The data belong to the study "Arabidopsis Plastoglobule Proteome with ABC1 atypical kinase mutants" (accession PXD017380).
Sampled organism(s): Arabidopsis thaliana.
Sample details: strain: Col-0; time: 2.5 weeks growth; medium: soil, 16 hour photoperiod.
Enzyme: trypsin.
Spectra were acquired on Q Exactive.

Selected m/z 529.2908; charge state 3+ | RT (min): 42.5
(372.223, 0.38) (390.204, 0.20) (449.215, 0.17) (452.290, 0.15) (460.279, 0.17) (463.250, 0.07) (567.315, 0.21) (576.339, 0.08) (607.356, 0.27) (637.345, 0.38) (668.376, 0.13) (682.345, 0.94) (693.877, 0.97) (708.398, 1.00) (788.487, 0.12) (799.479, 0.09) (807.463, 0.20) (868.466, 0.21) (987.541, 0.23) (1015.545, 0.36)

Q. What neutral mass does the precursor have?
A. The m/z less the proton mass (1.00728), all multiplied by 3, is 1584.851 Da.

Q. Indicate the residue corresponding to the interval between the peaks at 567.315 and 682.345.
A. The residue mass of aspartate (D) is 115.027, which matches the gap of 115.030.

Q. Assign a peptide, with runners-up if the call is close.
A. PLGLADDPVTFAELK
Confidence: 99%

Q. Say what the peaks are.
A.
mz,ion
460.28,y4
607.36,y5
708.40,y6
807.46,y7
452.29,b5
567.32,b6
682.35,b7

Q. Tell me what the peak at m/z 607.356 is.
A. The annotation at m/z 607.356 is y5, which stands for the last 5 residues (FAELK), charge 1+.

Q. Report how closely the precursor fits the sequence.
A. +6.7 ppm, based on a calculated m/z of 529.2873.